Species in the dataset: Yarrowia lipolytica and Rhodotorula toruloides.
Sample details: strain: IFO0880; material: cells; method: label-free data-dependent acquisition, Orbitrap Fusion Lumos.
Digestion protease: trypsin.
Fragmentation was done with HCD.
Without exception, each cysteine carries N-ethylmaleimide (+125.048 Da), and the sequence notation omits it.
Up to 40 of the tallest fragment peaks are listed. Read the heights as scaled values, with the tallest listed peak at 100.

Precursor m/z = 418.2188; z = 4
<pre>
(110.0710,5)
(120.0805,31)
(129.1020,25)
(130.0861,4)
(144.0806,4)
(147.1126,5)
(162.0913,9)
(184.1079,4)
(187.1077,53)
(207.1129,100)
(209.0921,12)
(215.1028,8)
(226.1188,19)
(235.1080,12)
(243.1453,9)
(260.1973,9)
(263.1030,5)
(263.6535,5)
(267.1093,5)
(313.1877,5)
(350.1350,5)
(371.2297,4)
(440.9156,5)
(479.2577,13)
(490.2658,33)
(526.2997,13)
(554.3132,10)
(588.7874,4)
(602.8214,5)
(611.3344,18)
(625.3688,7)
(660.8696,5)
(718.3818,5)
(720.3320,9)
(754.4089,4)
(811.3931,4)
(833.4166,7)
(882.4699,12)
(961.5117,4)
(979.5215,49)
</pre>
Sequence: SFDVNKPGAEVHELK, confident
Modifications: none
Matched intensity: 90%
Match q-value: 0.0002
Order not shown by the fragments: S1-F2, G8-A9, H12-E13
Peaks accounted for:
immonium H 110.0710
immonium F 120.0805
y1-H2O 129.1020
y1-NH3 130.0861
y1 147.1126
internal-DV-CO 187.1077
a2 207.1129
internal-DV 215.1028
internal-PGA 226.1188
b2 235.1080
internal-NK 243.1453
y2 260.1973
internal-FD 263.1030
y4(2+) 263.6535
internal-HE 267.1093
y5(2+) 313.1877
b3 350.1350
y3-H2O 371.2297
y12(3+) 440.9156
y13(3+) 479.2577
y9(2+) 490.2658
y4 526.2997
y10(2+) 554.3132
y11-NH3(2+) 602.8214
y11(2+) 611.3344
y5 625.3688
y12(2+) 660.8696
y13(2+) 718.3818
y6 754.4089
y8 882.4699
y9-H2O 961.5117
y9 979.5215